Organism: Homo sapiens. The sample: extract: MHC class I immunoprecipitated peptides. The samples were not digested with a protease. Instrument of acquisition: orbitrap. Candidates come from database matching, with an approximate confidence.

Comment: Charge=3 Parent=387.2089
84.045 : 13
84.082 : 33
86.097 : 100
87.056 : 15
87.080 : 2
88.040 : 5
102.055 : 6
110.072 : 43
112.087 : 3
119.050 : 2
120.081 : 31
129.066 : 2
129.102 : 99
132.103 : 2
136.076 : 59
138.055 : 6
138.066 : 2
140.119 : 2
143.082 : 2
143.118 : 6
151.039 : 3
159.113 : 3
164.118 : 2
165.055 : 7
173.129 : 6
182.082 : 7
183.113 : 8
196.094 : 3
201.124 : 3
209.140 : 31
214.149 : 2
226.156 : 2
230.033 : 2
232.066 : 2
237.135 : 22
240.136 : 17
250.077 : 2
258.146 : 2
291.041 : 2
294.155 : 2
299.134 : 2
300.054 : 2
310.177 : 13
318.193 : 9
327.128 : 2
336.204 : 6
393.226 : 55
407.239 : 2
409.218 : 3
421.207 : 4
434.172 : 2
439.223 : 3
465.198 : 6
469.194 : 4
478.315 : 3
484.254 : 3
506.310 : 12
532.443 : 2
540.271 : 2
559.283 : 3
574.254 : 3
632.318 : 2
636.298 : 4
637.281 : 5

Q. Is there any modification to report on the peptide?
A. No.

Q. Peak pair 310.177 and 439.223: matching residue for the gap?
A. Between the peaks lies a gap of 129.046, matching glutamate (E), for which the residue mass is 129.043.

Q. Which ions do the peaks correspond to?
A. {"imm(L/I)": 86.097, "imm(Y)": 136.076, "b4": 393.226, "imm(H)": 110.072, "imm(K-NH3)": 84.082, "a2": 209.140, "b2": 237.135, "EK-H2O internal": 240.136, "imm(N)": 87.056, "imm(E-H2O)": 84.045, "y2": 310.177, "b5": 506.310, "b3-H2O": 318.193, "y1": 182.082, "b3": 336.204, "imm(E)": 102.055, "y5-NH3": 637.281, "y5-H2O": 636.298, "y3-H2O": 421.207, "a5": 478.315, "y3": 439.223, "EK internal": 258.146, "y4": 540.271}

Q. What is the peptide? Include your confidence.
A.
1. HVVGLNTEKY (0.99)

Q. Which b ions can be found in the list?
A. b2, b3, b4 and b5.